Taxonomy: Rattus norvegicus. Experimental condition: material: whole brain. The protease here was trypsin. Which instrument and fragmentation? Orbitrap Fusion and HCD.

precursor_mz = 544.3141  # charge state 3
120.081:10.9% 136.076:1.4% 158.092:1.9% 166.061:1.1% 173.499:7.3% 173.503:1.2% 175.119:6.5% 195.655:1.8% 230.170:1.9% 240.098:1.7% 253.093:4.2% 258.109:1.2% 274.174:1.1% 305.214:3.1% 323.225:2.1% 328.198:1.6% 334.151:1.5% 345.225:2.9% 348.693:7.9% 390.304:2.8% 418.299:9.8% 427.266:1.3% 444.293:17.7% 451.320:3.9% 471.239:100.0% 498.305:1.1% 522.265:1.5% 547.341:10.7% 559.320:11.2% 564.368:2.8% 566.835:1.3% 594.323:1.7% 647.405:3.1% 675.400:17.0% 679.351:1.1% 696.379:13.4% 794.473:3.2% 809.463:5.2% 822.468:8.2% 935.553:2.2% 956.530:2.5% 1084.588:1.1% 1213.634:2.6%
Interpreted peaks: 120.08 is imm F, 158.09 is y1-NH3, 175.12 is y1, 240.10 is int. EQ-H2O, 253.09 is int. HD, 258.11 is int. EQ, 305.21 is intact tag, 328.20 is y3-NH3, 345.23 is y3, 348.69 is y6^2, 390.30 is a1, 418.30 is b1, 427.27 is y4-NH3, 444.29 is y4, 547.34 is b2, 559.32 is y5, 594.32 is b7^2, 647.41 is a3, 675.40 is b3, 679.35 is y6-NH3, 696.38 is y6, 794.47 is a4, 809.46 is y7, 822.47 is b4, 935.55 is b5, 956.53 is y8, 1084.59 is y9, 1213.63 is y10
Rank 1: [TMTpro]-IEQFIHDVGLR
Certainty: 99%
PTMs: a TMTpro tag on the N-terminus; Formula: C68[13C]7H120N18[15N]2O20; Calculated monoisotopic mass: 1629.9163 Da; Mass error: +2.5 ppm; Explained intensity: 55%; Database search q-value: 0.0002; Observed mass: 1629.920 Da; Order not fixed by the main ion series: G9-L10